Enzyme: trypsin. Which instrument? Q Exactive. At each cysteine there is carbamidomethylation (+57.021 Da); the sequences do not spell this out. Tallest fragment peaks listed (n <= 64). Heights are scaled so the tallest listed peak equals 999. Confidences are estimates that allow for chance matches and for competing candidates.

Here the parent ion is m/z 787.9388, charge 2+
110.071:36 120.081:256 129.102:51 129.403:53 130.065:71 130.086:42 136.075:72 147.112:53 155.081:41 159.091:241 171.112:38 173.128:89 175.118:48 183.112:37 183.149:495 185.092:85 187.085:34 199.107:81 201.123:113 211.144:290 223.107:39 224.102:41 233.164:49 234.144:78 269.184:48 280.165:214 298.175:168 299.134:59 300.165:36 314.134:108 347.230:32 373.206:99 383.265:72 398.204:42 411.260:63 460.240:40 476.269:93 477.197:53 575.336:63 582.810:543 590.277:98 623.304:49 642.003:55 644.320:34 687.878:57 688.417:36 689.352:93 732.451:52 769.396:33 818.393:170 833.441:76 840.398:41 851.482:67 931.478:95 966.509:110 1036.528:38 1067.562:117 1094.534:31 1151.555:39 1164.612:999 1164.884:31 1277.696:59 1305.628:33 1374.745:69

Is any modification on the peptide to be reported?
Nope.

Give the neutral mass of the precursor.
1573.863 Da, where the mass equals 2 times (m/z − 1.00728).

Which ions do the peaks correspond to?
147.112 [y1], 234.144 [y2], 347.230 [y3], 476.269 [y4], 575.336 [y5], 688.417 [y6], 851.482 [y7], 966.509 [y8], 1067.562 [y9], 1164.612 [y10], 582.810 [y10²⁺], 1277.696 [y11], 1374.745 [y12], 687.878 [y12²⁺], 201.123 [b2], 298.175 [b3], 411.260 [b4], 129.102 [y1-H2O], 130.086 [y1-NH3], 183.112 [b2-H2O], 280.165 [b3-H2O], 173.128 [a2], 383.265 [a4], 171.112 [int. PT-CO], 183.149 [int. PL-CO], 185.092 [int. SP], 199.107 [int. PT], 211.144 [int. PL], 314.134 [int. PTD], 477.197 [int. PTDY], 590.277 [int. PTDYL], 689.352 [int. PTDYLV], 136.075 [imm Y]

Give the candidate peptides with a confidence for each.
LSPLPTDYLVEISK [0.99]

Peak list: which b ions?
b2, b3 and b4.

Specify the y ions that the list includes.
y1, y2, y3, y4, y5, y6, y7, y8, y9, y10, y11 and y12.

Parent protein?
Utrophin (Q5JCF5), residues 1865 to 1878; it is shared, with other genes numbering 1.

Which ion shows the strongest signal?
What appears at m/z 1164.612 is y10, namely the last 10 residues (PTDYLVEISK), charge 1+.